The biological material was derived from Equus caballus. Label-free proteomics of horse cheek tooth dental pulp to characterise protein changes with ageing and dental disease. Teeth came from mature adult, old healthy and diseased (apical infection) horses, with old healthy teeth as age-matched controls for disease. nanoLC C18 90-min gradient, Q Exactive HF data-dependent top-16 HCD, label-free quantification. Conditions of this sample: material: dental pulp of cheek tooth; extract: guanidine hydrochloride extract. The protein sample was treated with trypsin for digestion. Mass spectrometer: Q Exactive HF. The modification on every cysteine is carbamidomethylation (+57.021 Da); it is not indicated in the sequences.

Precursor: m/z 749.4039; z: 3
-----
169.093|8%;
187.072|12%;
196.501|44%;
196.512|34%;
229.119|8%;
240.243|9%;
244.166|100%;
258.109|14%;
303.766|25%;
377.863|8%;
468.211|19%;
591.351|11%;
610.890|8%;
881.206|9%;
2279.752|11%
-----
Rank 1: EGALDLSGLGAIDTTQLFSLPK, probability 0.60; or anything else, probability 0.40
Fragment assignments:
- 244.166: y2
- 591.351: y5
- 187.072: b2
- 258.109: b3
- 468.211: b5-H2O
- 229.119: int LD